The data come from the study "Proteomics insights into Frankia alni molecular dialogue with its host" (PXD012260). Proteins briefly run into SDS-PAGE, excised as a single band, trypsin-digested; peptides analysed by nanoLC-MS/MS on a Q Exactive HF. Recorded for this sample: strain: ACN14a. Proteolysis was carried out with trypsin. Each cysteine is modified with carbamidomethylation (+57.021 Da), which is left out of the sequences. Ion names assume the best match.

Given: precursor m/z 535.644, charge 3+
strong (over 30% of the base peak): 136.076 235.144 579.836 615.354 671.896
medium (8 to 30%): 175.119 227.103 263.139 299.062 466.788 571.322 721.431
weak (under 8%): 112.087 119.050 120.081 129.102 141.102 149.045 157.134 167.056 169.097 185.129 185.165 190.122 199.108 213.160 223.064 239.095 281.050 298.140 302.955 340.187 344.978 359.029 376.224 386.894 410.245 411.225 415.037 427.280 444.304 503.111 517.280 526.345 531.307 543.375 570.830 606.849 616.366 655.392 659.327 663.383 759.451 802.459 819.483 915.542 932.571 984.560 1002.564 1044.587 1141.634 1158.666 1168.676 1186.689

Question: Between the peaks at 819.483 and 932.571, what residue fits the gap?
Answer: The spacing comes out at 113.088. That corresponds to leucine or isoleucine (L/I), residue mass 113.084.

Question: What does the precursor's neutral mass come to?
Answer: 1603.910 Da = 3 × (m/z − 1.00728).

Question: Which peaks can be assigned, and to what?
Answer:
ion	m/z
y1	175.119
y3	444.304
y4	543.375
y6	819.483
y6 2+	410.245
y7	932.571
y7 2+	466.788
y8 2+	531.307
y9	1158.666
y9 2+	579.836
y10 2+	615.354
y11 2+	671.896
y12 2+	721.431
b2	263.139
b3	376.224
y3-NH3	427.280
y4-NH3	526.345
y5-NH3	655.392
y6-NH3	802.459
y7-NH3	915.542
y8-NH3	1044.587
y9-NH3	1141.634
y9-H2O 2+	570.830
y9-NH3 2+	571.322
y11-NH3 2+	663.383
a2	235.144
int(AP-CO)	141.102
int(LA-CO)	157.134
int(AP)	169.097
int(LA)	185.129
int(VL-CO)	185.165
int(PE-CO)	199.108
int(VL)	213.160
int(PE)	227.103
int(APE)	298.140
int(PEI)	340.187
int(LAPE)	411.225
imm. R-NH3	112.087
imm. F	120.081
imm. Y	136.076

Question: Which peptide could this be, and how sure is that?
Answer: YVLAPEIFEVLRR (confidence 99%)

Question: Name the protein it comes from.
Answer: UTP--glucose-1-phosphate uridylyltransferase (galU, Q0RC10), residues 212 to 224.

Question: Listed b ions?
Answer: b2 and b3.

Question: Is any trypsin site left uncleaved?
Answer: It contains 1, located after R12.

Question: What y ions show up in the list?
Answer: y1, y3, y4, y6, y7, y8, y9, y10, y11 and y12.